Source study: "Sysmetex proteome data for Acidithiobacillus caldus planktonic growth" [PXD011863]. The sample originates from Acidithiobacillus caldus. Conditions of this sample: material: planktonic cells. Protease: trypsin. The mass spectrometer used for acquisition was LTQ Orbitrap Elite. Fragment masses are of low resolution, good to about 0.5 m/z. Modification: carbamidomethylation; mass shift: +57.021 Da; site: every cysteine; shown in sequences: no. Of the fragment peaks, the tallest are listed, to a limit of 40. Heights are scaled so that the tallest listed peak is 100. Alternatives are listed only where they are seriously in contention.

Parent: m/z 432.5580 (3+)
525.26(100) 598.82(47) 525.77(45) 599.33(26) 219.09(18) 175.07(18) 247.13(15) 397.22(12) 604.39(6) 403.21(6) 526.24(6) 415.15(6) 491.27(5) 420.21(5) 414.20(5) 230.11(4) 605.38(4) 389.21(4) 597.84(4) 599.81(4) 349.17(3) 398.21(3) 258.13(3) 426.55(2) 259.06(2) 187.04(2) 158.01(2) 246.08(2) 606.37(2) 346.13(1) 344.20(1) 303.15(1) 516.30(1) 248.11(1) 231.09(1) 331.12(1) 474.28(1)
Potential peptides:
* TGAIDYTLQSAR - 0.98
Formula: C55H90N16O20
Theoretical neutral mass: 1294.6517 Da
Precursor mass error: +0.3 ppm
Intensity explained: 19%
Bond coverage: 4 of 11
Neutral mass: 1294.652 Da
Residues whose order the peaks leave open: G2-A3, I4-S10
Peak identities:
y1	175.07
b3	230.11
b10²⁺	525.77
y11²⁺	597.84